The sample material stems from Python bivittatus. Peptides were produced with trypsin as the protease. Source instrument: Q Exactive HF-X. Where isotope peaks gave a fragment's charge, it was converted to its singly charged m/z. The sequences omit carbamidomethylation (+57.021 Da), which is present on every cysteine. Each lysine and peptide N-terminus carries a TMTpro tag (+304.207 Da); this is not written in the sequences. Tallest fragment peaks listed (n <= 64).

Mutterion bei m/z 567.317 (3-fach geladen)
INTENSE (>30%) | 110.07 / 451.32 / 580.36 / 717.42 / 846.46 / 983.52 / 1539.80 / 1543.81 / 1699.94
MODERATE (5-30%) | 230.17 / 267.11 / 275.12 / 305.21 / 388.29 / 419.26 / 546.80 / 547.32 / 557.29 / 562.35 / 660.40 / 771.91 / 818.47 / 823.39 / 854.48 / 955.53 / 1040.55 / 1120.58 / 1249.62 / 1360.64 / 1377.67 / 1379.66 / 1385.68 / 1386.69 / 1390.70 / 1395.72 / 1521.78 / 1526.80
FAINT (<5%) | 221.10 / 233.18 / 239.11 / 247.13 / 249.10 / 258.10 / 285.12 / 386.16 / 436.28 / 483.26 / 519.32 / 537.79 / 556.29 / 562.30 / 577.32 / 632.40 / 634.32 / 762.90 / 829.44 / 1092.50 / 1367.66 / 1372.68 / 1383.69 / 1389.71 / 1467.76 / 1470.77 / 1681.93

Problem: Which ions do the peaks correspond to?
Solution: [(451.32, "y1"), (580.36, "y2"), (854.48, "y4"), (1040.55, "y6"), (577.32, "y7²⁺"), (419.26, "b1"), (547.32, "b2"), (660.40, "b3"), (717.42, "b4"), (846.46, "b5"), (983.52, "b6"), (1120.58, "b7"), (1249.62, "b8"), (562.35, "y2-H2O"), (829.44, "b5-NH3"), (483.26, "b6-H2O²⁺"), (519.32, "a2"), (632.40, "a3"), (818.47, "a5"), (955.53, "a6"), (1699.94, "prec"), (239.11, "internal-EH-CO"), (247.13, "internal-HH-CO"), (249.10, "internal-EH-H2O"), (267.11, "internal-EH"), (275.12, "internal-HH"), (110.07, "imm(H)"), (305.21, "whole tag")]

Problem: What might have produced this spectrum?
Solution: NQLGEHHEK 99%

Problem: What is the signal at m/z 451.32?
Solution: At m/z 451.32: y1, corresponding to the last residue (K), charge 1+.

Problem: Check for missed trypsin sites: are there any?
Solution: None were missed.

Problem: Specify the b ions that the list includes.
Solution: b1, b2, b3, b4, b5, b6, b7 and b8.

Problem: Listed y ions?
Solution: y1, y2, y4, y6 and y7.